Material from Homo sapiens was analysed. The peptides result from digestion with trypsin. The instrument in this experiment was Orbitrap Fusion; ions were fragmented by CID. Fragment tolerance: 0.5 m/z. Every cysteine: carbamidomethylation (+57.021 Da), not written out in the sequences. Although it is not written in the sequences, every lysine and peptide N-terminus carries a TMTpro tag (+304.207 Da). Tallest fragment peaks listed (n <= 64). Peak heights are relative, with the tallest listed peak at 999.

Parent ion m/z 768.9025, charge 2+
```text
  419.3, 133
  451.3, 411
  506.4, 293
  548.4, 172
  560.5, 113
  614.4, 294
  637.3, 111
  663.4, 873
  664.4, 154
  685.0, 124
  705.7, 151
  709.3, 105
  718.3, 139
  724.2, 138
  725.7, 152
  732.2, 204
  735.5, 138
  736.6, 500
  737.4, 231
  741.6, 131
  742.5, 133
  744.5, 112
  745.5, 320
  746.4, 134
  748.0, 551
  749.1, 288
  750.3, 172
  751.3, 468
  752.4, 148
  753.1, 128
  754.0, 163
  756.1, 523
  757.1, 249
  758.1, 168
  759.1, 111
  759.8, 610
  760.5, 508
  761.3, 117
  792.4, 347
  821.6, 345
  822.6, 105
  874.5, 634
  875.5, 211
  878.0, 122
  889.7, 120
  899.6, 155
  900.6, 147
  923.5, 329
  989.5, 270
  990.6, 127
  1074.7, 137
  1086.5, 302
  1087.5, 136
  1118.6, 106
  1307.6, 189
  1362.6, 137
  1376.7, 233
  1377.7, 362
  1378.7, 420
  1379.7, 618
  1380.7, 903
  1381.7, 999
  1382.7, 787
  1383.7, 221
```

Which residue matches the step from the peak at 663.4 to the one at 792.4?
The gap comes to 129.0. The residue that fits is glutamate (E), residue mass 129.0.

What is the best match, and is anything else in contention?
NEDEMYK
How sure: 0.99

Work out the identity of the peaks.
451.3 y1
614.4 y2
745.5 y3
874.5 y4
989.5 y5
1118.6 y6
419.3 b1
548.4 b2
663.4 b3
792.4 b4
923.5 b5
1086.5 b6
759.8 p-H2O++
664.4 b3 M+1
746.4 y3 M+1
875.5 y4 M+1
990.6 y5 M+1
1087.5 b6 M+1

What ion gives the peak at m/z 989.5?
m/z 989.5: y5, the last 5 residues (DEMYK), charge 1+.

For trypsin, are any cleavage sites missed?
The peptide contains none.

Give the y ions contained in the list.
y1, y2, y3, y4, y5 and y6.